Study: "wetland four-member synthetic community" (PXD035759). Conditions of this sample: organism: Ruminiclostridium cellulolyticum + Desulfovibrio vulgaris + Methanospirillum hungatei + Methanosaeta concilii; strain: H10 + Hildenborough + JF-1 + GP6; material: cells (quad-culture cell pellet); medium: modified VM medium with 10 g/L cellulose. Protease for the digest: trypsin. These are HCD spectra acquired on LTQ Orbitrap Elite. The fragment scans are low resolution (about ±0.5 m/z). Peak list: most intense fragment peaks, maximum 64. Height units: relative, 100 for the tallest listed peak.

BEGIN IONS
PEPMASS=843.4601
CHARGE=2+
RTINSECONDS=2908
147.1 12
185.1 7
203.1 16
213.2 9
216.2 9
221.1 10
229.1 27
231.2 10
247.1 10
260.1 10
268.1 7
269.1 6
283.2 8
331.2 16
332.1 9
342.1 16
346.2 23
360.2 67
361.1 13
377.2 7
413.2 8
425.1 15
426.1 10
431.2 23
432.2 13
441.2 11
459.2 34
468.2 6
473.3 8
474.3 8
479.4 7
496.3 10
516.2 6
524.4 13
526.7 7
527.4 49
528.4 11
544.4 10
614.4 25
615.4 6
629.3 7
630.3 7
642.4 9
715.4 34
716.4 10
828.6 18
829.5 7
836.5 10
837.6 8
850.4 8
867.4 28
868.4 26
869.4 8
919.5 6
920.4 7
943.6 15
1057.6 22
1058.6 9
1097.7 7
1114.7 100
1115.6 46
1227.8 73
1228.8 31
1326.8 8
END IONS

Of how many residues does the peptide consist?
Residue count: 16.

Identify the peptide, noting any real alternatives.
LDMVLGNDITSPVAIK
Assignment confidence: near certain

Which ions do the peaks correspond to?
y1	147.1
b2	229.1
y2	260.1
y3	331.2
b3-H2O	342.1
b3	360.2
b3 iso1	361.1
y4-NH3	413.2
a4	431.2
b4-H2O	441.2
b4	459.2
y5	527.4
y5 iso1	528.4
a5	544.4
y6	614.4
y6 iso1	615.4
b6	629.3
y7	715.4
y7 iso1	716.4
y8	828.6
y8 iso1	829.5
y9	943.6
y10	1057.6
y10 iso1	1058.6
y11-NH3	1097.7
y11	1114.7
y11 iso1	1115.6
y12	1227.8
y12 iso1	1228.8
y13	1326.8